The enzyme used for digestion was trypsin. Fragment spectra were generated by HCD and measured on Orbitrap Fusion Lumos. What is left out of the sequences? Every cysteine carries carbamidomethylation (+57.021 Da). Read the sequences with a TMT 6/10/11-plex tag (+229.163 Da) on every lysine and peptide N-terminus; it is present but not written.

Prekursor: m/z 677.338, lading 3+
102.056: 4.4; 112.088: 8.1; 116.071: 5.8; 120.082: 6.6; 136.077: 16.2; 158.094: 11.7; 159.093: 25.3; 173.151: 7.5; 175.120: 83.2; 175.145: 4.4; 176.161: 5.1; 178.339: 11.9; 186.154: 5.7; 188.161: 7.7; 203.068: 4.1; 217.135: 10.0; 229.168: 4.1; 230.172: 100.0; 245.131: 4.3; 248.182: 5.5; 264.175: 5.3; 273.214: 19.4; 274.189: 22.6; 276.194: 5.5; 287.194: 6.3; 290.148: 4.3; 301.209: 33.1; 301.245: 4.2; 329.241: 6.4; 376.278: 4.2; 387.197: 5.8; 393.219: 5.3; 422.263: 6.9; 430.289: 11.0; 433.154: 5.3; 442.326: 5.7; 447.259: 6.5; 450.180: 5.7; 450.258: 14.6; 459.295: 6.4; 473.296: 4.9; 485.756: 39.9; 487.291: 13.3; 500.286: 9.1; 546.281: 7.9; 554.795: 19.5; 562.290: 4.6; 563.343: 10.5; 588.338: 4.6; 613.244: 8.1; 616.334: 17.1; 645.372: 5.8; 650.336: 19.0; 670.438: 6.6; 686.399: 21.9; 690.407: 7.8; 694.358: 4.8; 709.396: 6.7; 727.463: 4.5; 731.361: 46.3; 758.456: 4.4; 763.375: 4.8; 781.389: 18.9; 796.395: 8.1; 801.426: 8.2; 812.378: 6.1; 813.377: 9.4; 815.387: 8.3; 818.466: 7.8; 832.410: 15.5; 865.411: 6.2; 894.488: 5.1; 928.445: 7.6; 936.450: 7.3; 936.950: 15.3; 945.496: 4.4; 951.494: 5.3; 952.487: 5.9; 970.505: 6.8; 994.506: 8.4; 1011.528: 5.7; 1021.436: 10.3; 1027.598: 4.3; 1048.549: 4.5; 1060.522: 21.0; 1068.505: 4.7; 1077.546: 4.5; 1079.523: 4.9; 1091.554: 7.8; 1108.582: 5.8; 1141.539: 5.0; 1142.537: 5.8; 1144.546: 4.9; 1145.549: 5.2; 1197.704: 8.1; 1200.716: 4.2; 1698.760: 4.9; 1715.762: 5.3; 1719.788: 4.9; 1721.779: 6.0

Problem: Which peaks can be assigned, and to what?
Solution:
230.172 cleaved tag
175.120 y_1
731.361 b_4
485.756 y_5++
301.209 b_1
159.093 imm(W)
1060.522 b_7
273.214 a_1
650.336 y_8++
616.334 b_3
136.077 imm(Y)
832.410 b_5
487.291 b_2
158.094 y_1-NH3
613.244 y_4
796.395 DKYC internal
112.088 imm(R-NH3)
970.505 y_5
709.396 b_8++
459.295 a_2
865.411 y_11++
952.487 y_5-H2O
450.180 y_3
433.154 y_3-NH3
473.296 DK internal
1068.505 y_6-NH3
588.338 a_3
945.496 b_6
102.056 imm(E)
290.148 y_2

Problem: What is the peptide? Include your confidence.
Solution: AWEDTLDKYCDR (very high, 99%)

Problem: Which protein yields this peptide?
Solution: Extracellular matrix protein 1 (ECM1, Q16610, Homo sapiens), residues 361 to 372.